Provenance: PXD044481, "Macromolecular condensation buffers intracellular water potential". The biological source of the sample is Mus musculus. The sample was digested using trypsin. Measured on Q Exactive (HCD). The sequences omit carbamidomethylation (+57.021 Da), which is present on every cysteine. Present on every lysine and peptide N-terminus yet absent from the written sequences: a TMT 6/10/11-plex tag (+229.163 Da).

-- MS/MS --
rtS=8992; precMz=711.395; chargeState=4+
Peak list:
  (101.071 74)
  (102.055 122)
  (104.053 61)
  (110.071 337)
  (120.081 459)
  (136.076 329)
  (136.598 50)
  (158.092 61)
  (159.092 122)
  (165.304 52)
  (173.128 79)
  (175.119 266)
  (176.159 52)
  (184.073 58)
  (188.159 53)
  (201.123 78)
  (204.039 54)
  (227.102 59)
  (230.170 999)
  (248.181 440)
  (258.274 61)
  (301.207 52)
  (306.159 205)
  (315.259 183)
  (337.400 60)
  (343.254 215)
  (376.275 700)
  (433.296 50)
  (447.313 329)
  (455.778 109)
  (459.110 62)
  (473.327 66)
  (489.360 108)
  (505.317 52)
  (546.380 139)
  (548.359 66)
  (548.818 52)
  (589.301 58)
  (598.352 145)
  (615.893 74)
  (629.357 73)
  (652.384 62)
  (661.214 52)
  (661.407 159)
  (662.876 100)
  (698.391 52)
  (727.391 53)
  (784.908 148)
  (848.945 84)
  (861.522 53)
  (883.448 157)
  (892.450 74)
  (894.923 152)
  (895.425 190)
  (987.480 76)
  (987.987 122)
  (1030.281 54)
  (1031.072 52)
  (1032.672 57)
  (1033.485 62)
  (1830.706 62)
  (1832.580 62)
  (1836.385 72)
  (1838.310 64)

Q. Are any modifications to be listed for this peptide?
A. No modifications to list.

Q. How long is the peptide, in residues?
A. It has 19 residues.

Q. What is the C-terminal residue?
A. That is lysine (K).

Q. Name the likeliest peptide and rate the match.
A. KAHDWVEEDQSVVSIDVAK
Confidence: 0.99

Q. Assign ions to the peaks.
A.
101.071	imm. Q
102.055	imm. E
110.071	imm. H
159.092	imm. W
230.170	whole tag
376.275	y1
447.313	y2
455.778	b4(2+)
546.380	y3
548.818	b5(2+)
598.352	b6(2+)
661.407	y4
662.876	b7(2+)
727.391	b8(2+)
784.908	b9(2+)
861.522	y6
883.448	b11-H2O(2+)
892.450	b11(2+)

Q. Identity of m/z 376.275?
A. The peak at m/z 376.275 is the ion y1, which here means the last residue (K), charge 1+.

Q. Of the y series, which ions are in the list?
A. y1, y2, y3, y4 and y6.